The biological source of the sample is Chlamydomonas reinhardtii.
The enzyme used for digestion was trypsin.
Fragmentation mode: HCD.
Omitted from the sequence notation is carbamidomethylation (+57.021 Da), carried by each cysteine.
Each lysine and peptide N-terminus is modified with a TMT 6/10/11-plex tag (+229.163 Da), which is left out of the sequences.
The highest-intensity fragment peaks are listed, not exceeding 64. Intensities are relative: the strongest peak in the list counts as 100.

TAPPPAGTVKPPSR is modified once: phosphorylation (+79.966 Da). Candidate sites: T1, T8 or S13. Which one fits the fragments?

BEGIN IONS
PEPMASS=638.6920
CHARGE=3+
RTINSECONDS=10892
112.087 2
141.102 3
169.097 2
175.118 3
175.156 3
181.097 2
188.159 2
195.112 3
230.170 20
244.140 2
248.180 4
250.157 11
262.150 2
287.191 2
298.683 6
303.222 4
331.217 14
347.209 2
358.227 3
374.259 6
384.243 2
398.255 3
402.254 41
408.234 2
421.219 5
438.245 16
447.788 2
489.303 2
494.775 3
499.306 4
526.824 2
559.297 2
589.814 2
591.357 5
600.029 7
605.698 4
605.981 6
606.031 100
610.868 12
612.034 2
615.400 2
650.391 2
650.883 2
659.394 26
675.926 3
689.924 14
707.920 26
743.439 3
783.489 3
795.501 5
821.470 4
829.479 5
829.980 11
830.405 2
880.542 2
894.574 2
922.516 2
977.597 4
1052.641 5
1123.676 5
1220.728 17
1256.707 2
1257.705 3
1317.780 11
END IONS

The modification must be on S13, not on T8, to fit b10++ at 689.924 and b8 at 922.516. The observation of b1 at 331.217, b2 at 402.254 and b10++ at 689.924 is consistent with S13 and inconsistent with T1. The position is S13, as in TAPPPAGTVKPPS(ph)R.

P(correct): 99%
Fragment matches:
mz,ion
606.031,parent-H3PO4+++
402.254,b2
659.394,y11-H3PO4++
707.920,y12-H3PO4++
230.170,whole tag
1220.728,y10-H3PO4
438.245,y4-H3PO4
689.924,b10++
331.217,b1
610.868,y10-H3PO4++
1317.780,y11-H3PO4
374.259,a2
1052.641,y8-H3PO4
795.501,y5-H3PO4
1123.676,y9-H3PO4
821.470,b7
303.222,a1
499.306,b3
783.489,int. PAGTVK
175.118,y1
743.439,y13-H3PO4++
141.102,int. AP-CO
398.255,y5-H3PO4++
195.112,int. PP
526.824,y8-H3PO4++
384.243,b2-H2O
244.140,y2-H3PO4
169.097,int. AP
894.574,y6-H3PO4
615.400,int. GTVK
922.516,b8
447.788,y6-H3PO4++
112.087,imm R-NH3